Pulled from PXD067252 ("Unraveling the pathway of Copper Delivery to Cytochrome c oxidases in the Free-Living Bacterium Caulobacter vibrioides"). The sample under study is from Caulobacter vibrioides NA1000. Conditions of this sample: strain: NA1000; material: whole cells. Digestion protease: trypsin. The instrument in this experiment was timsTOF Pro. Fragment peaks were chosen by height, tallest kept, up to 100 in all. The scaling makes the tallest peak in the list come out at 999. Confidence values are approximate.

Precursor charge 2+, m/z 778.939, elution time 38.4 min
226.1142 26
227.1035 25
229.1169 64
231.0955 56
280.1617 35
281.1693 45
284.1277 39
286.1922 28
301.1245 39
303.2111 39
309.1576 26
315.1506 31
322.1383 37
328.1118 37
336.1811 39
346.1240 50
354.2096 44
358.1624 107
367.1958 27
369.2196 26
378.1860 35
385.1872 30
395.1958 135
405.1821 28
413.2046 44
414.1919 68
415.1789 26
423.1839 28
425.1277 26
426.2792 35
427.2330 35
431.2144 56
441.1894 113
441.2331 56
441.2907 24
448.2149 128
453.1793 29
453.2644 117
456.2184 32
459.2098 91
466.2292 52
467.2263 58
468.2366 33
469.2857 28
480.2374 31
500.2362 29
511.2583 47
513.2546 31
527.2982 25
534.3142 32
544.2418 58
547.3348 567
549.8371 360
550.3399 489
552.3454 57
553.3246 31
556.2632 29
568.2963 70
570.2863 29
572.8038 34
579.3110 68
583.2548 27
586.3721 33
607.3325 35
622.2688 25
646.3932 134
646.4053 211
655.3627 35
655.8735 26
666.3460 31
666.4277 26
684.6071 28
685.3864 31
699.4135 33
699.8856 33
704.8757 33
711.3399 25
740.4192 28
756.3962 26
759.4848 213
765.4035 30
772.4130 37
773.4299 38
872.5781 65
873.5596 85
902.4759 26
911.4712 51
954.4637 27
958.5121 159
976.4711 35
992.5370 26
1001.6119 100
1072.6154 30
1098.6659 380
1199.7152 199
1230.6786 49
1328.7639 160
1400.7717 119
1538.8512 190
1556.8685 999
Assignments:
303.2111	y_2
547.3348	y_4
646.4053	y_5
759.4848	y_6
872.5781	y_7
1001.6119	y_8
1098.6659	y_9
549.8371	y_9²⁺
1199.7152	y_10
1328.7639	y_11
229.1169	b_2
358.1624	b_3
459.2098	b_4
556.2632	b_5
911.4712	b_8
286.1922	y_2-NH3
655.8735	y_11-H2O²⁺
441.1894	b_4-H2O
992.5370	b_9-H2O
431.2144	a_4
1556.8685	precursor
328.1118	internal-DET-H2O
346.1240	internal-DET
441.2331	internal-TPEL
550.3399	y_9²⁺ M+1
Candidates, best first:
  LDETPELIVPFKR (prob. 99%)
Modifications: none | Calculated mass: 1555.8610 Da | Intensity explained: 57% | Bonds covered: 9 of 12 | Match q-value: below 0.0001 | From protein: RNA pyrophosphohydrolase (rppH, B8H5H3) | Precursor neutral mass: 1555.863 Da | Residues whose order the peaks leave open: L1-D2, P10-F11, K12-R13